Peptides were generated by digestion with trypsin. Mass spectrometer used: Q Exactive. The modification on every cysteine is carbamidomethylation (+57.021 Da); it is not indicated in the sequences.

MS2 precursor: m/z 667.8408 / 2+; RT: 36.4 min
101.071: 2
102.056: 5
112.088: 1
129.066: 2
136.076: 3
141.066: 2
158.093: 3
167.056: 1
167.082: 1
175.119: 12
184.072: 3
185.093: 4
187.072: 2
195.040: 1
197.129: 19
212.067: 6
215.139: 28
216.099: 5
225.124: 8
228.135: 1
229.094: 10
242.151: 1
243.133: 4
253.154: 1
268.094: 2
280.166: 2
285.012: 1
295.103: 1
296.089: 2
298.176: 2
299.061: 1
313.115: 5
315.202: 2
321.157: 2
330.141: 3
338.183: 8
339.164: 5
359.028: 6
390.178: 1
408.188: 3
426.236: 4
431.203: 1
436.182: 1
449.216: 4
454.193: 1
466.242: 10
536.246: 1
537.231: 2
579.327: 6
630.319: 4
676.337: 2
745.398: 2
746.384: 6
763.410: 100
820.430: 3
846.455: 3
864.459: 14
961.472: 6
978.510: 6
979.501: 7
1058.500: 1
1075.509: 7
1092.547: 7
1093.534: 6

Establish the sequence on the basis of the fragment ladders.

The neutral mass of the precursor (m/z 667.8408, 2+) is 1333.667 Da.

From the C-terminus, the y series, with water plus one proton (19.018) as its origin:
y1 175.119: +156.101 = R
y2 338.183: +163.064 = Y
y3 466.242: +128.059 = Q
y4 579.327: +113.085 = L/I
y6 763.410: +184.083 = a gap (could be P + S, in either order)
y7 864.459: +101.049 = T
y8 978.510: +114.051 = N
y9 1092.547: +114.037 = N
How far from the last y ion to MH+? 242.13 = a gap (could be E + L/I, or K + N, in either order)

So far the sequence reads <242.13>NNT<184.083>LQYR, with masses in place of the unread parts. L = Leu or Ile.

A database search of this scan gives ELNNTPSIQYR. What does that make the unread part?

242.13 Da is EL, whose residues add up to 242.127.
184.083 Da is PS, whose residues add up to 184.085.
Whole peptide: calculated 1333.663 Da, measured 1333.667.

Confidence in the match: 0.99
Assigned peaks: y(6) 763.410, a(2) 215.139, y(7) 864.459, y(1) 175.119, int. NN 229.094, y(3) 466.242, b(2)-18 225.124, y(2) 338.183, y(9) 1092.547, y(6)-17 746.384, y(8) 978.510, y(8)-17 961.472, y(4) 579.327, b(3)-18 339.164, a(1) 102.056, int. NT 216.099, b(2) 243.133, y(3)-17 449.216, int. PS 185.093, int. PSIQ 426.236, y(7)-18 846.455, Y immonium 136.076, y(1)-17 158.093, int. NNT 330.141, int. PSI 298.176, int. PSI-18 280.166, y(2)-17 321.157, y(6)-18 745.398, Q immonium 101.071, int. PS-18 167.082, int. IQ 242.151, b(4)-17 454.193, R-17 immonium 112.088, int. LN 228.135